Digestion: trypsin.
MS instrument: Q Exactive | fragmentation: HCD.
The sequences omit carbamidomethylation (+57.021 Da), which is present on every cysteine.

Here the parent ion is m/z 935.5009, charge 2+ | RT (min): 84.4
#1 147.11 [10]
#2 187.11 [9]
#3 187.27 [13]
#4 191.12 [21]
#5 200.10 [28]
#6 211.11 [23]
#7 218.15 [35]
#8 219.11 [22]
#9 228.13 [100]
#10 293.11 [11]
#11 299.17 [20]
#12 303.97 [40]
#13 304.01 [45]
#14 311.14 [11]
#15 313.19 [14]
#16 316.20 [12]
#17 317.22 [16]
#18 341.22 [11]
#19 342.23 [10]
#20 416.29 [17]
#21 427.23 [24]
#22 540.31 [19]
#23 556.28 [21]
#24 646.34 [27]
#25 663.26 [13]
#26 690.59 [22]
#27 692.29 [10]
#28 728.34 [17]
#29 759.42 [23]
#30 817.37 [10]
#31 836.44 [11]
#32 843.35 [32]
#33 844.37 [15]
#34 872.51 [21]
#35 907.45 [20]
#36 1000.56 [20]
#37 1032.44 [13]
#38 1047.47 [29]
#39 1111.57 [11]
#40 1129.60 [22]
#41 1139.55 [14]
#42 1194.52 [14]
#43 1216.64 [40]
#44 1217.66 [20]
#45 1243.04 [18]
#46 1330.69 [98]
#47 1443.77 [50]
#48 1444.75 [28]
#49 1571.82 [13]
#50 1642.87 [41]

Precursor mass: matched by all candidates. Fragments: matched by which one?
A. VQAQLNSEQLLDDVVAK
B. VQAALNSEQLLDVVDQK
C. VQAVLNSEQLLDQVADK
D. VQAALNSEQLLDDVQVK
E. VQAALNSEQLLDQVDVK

Answer A: VQAQLNSEQLLDDVVAK. Ion matches (b and y): 19 for A, 5 for B, 5 for C, 5 for D and 5 for E.

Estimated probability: 99%
Fragment assignments:
147.11 → y1+
218.15 → y2+
317.22 → y3+
416.29 → y4+
646.34 → y6+
759.42 → y7+
872.51 → y8+
1000.56 → y9+
1129.60 → y10+
1216.64 → y11+
1330.69 → y12+
1443.77 → y13+
1571.82 → y14+
1642.87 → y15+
228.13 → b2+
299.17 → b3+
427.23 → b4+
540.31 → b5+
1111.57 → b10+
211.11 → b2-NH3+
200.10 → int QA
313.19 → int AQL